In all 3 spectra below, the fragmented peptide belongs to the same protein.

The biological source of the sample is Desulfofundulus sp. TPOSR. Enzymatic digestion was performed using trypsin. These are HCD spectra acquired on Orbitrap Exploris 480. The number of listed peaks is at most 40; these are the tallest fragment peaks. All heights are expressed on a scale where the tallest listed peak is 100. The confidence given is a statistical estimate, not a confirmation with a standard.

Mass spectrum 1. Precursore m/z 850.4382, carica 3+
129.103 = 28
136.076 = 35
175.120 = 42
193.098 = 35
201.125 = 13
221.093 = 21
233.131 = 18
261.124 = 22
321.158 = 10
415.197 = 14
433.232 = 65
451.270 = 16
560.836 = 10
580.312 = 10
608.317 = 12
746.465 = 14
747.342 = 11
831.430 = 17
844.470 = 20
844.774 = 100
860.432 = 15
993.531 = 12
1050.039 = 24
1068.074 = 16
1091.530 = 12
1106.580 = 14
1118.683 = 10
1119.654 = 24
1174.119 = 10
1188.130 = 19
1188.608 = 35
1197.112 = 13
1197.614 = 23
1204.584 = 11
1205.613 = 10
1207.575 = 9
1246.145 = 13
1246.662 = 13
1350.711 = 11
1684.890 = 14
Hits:
#1 REEFGQLINQILQDREELYR (strong, 90%)
Ions assigned:
129.103 = 28 ?
136.076 = 35 Y immonium
175.120 = 42 y1
193.098 = 35 ?
201.125 = 13 ?
221.093 = 21 ?
233.131 = 18 ?
261.124 = 22 ?
321.158 = 10 y2-NH3
415.197 = 14 b3
433.232 = 65 y6++
451.270 = 16 y3
560.836 = 10 ?
580.312 = 10 y4
608.317 = 12 b10++
746.465 = 14 ?
747.342 = 11 b6
831.430 = 17 ?
844.470 = 20 ?
844.774 = 100 precursor-NH3+++
860.432 = 15 b7
993.531 = 12 ?
1050.039 = 24 b17++
1068.074 = 16 y17++
1091.530 = 12 y8-NH3
1106.580 = 14 b18++
1118.683 = 10 ?
1119.654 = 24 ?
1174.119 = 10 ?
1188.130 = 19 ?
1188.608 = 35 y19-NH3++
1197.112 = 13 y19++
1197.614 = 23 b10-H2O
1204.584 = 11 ?
1205.613 = 10 ?
1207.575 = 9 ?
1246.145 = 13 ?
1246.662 = 13 ?
1350.711 = 11 ?
1684.890 = 14 b14

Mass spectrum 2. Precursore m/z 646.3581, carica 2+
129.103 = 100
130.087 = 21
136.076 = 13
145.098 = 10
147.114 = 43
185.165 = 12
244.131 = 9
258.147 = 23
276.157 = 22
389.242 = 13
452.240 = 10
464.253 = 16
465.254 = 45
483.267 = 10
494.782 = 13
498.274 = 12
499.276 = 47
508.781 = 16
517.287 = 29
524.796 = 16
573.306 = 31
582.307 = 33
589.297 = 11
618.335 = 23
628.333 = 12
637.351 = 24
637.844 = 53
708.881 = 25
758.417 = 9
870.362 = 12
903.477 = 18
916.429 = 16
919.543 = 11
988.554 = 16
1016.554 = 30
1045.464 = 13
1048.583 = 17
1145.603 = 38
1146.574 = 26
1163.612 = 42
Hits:
#1 KDENRLFLEK (very strong, 99%)
Ions assigned:
129.103 = 100 y1-H2O
130.087 = 21 y1-NH3
136.076 = 13 ?
145.098 = 10 ?
147.114 = 43 y1
185.165 = 12 ?
244.131 = 9 b2
258.147 = 23 y2-H2O
276.157 = 22 y2
389.242 = 13 y3
452.240 = 10 b7++
464.253 = 16 ?
465.254 = 45 ?
483.267 = 10 ?
494.782 = 13 ?
498.274 = 12 ?
499.276 = 47 ?
508.781 = 16 b8++
517.287 = 29 ?
524.796 = 16 y8++
573.306 = 31 b9++
582.307 = 33 y9++
589.297 = 11 ?
618.335 = 23 ?
628.333 = 12 ?
637.351 = 24 precursor-H2O++
637.844 = 53 precursor-NH3++
708.881 = 25 ?
758.417 = 9 ?
870.362 = 12 ?
903.477 = 18 b7
916.429 = 16 ?
919.543 = 11 y7
988.554 = 16 ?
1016.554 = 30 b8
1045.464 = 13 ?
1048.583 = 17 y8
1145.603 = 38 b9
1146.574 = 26 y9-NH3
1163.612 = 42 y9

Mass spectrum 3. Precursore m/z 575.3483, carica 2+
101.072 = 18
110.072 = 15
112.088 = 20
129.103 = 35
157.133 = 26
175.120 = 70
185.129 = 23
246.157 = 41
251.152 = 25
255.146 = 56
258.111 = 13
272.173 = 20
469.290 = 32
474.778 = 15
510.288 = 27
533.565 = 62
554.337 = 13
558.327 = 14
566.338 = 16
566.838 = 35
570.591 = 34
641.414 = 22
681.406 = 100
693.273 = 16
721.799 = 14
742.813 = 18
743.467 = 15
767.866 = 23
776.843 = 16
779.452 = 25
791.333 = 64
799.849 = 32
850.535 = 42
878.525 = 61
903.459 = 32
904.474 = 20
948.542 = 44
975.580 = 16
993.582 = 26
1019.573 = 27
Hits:
#1 IAGARPVNVPR (very strong, 99%)
Ions assigned:
101.072 = 18 ?
110.072 = 15 ?
112.088 = 20 R-NH3 immonium
129.103 = 35 ?
157.133 = 26 a2
175.120 = 70 y1
185.129 = 23 b2
246.157 = 41 ?
251.152 = 25 ?
255.146 = 56 y2-NH3
258.111 = 13 ?
272.173 = 20 y2
469.290 = 32 b5
474.778 = 15 y9-NH3++
510.288 = 27 y10-NH3++
533.565 = 62 ?
554.337 = 13 ?
558.327 = 14 ?
566.338 = 16 b6
566.838 = 35 precursor-NH3++
570.591 = 34 ?
641.414 = 22 ?
681.406 = 100 y6
693.273 = 16 ?
721.799 = 14 ?
742.813 = 18 ?
743.467 = 15 ?
767.866 = 23 ?
776.843 = 16 ?
779.452 = 25 b8
791.333 = 64 ?
799.849 = 32 ?
850.535 = 42 a9
878.525 = 61 b9
903.459 = 32 ?
904.474 = 20 ?
948.542 = 44 y9-NH3
975.580 = 16 b10
993.582 = 26 ?
1019.573 = 27 y10-NH3

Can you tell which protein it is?
Histidinol-phosphate aminotransferase (hisC, A0A1M6IUU5, Desulfofundulus thermosubterraneus).

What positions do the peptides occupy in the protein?
IAGARPVNVPR (123-133), REEFGQLINQILQDREELYR (263-282), KDENRLFLEK (341-350).

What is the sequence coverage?
41 of 357 amino acid residues (11%).